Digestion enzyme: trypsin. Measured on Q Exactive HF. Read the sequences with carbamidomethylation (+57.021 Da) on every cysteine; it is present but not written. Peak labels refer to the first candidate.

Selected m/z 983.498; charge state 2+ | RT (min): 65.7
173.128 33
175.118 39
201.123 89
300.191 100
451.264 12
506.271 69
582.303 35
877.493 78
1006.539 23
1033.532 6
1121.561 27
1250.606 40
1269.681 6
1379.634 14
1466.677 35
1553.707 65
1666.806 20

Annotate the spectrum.
173.13 -> a2 | 175.12 -> y1 | 201.12 -> b2 | 300.19 -> b3 | 451.26 -> y3 | 582.30 -> y4 | 877.49 -> y7 | 1006.54 -> y8 | 1121.56 -> y9 | 1250.61 -> y10 | 1379.63 -> y11 | 1466.68 -> y12 | 1553.71 -> y13 | 1666.81 -> y14

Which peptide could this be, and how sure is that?
1. SLVLSSEEDEPVVMYLR | 0.99